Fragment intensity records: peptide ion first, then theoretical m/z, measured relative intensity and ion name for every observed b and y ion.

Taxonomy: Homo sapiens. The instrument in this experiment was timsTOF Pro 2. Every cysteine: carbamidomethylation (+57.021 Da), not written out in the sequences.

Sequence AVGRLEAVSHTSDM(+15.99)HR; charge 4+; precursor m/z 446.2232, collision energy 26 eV
381.664 51 y6++
450.193 25 y7++
459.213 48 y3
574.240 6 y4
626.362 7 b6
661.272 100 y5
697.399 6 b7
762.320 33 y6

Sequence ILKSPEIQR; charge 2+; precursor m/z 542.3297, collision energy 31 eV
355.270 8 b3
416.262 28 y3
442.302 20 b4
539.355 6 b5
545.304 14 y4
642.357 89 y5
729.389 100 y6
857.484 39 y7
970.568 28 y8

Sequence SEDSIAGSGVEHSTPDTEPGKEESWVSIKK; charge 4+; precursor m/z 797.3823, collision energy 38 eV
217.082 68 b2
275.208 86 y2
332.109 96 b3
388.292 33 y3
419.141 100 b4
475.324 22 y4
532.225 25 b5
574.392 47 y5
585.257 68 b12++
603.262 52 b6
617.346 18 y10++
694.383 40 y12++
747.316 21 b8
760.472 55 y6
809.428 44 y14++
847.504 40 y7
915.468 10 y16++
965.991 50 y17++
976.546 52 y8
1009.508 28 y18++
1041.467 9 b21++
1078.037 34 y19++
1105.589 42 y9
1142.558 35 y20++
1169.507 32 b12
1220.603 53 y22++
1233.684 10 y10
1256.539 49 b13
1264.119 73 y23++
1290.705 9 y11
1292.630 41 y24++
1328.148 39 y25++
1387.758 51 y12
1400.115 24 b27++

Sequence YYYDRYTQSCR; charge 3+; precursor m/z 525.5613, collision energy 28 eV
327.134 8 b2
422.182 33 y3
485.730 30 y7++
543.243 31 y8++
550.240 28 y4
624.775 100 y9++
651.288 18 y5
706.307 66 y10++
814.351 12 y6

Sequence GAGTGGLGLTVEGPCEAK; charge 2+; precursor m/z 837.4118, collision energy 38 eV
218.150 7 y2
287.135 27 b4
344.156 10 b5
347.193 16 y3
401.178 3 b6
507.223 7 y4
514.262 40 b7
571.283 30 b8
604.276 22 y5
661.297 52 y6
684.367 17 b9
785.415 20 b10
790.340 54 y7
884.484 12 b11
889.408 37 y8
990.456 44 y9
1013.526 10 b12
1070.548 4 b13
1103.540 18 y10
1160.562 100 y11
1273.646 3 y12
1327.631 13 b15
1330.667 13 y13
1387.689 21 y14
1456.674 7 b16
1527.711 4 b17
1545.758 15 y16

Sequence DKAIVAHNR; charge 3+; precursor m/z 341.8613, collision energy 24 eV
213.614 52 y3++
244.129 34 b2
249.133 19 y4++
289.162 17 y2
298.667 23 y5++
315.166 34 b3
426.221 100 y3
428.250 39 b4
497.258 83 y4
527.319 31 b5
596.326 73 y5
709.410 24 y6

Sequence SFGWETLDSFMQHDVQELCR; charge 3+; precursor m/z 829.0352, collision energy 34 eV
235.108 23 b2
292.129 6 b3
448.234 16 y3
478.208 65 b4
528.748 95 y8++
577.276 22 y4
592.777 25 y9++
607.251 30 b5
658.298 23 y10++
705.335 9 y5
708.299 16 b6
731.832 28 y11++
775.348 36 y12++
804.403 25 y6
832.861 36 y13++
889.403 36 y14++
919.430 29 y7
936.410 6 b8
939.927 74 y15++
1004.449 100 y16++
1097.488 30 y17++
1125.999 61 y18++
1184.548 21 y9
1429.609 28 b12
1549.689 12 y12
1664.716 18 y13

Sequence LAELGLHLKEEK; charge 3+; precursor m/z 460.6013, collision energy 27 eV
477.274 56 y8++
484.277 18 b5
533.293 69 y4
533.816 37 y9++
598.338 65 y10++
646.377 35 y5
734.420 100 b7
783.436 63 y6

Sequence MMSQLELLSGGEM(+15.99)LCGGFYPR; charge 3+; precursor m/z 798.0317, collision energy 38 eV
263.088 27 b2
272.172 94 y2
435.235 47 y3
478.179 83 b4
485.234 79 y8++
558.752 61 y9++
582.303 60 y4
591.263 89 b5
639.325 11 y5
651.784 100 y11++
680.295 74 y12++
696.346 48 y6
720.305 30 b6
780.353 66 y14++
833.390 30 b7
856.377 27 y7
946.474 44 b8
969.461 25 y8
1033.506 40 b9
1065.503 52 y19++
1116.496 70 y9
1276.591 13 b12
1359.582 46 y12
1423.627 24 b13
1446.614 17 y13

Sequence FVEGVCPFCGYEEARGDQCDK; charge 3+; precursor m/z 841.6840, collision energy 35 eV
247.144 62 b2
376.187 44 b3
433.208 77 b4
475.211 54 y8++
532.277 14 b5
539.733 35 y9++
550.229 76 y4
665.256 17 y5
692.307 45 b6
714.296 51 y12++
722.277 95 y6
794.312 65 y13++
916.372 35 y15++
987.411 60 b17++
996.388 78 y16++
1045.922 31 y17++
1074.433 59 y18++
1131.456 54 b19++
1138.954 100 y19++
1188.488 13 y20++

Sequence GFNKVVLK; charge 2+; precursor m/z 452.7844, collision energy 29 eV
205.097 66 b2
260.197 98 y2
319.140 100 b3
359.265 61 y3
447.235 11 b4
458.334 24 y4
546.303 53 b5
645.372 75 b6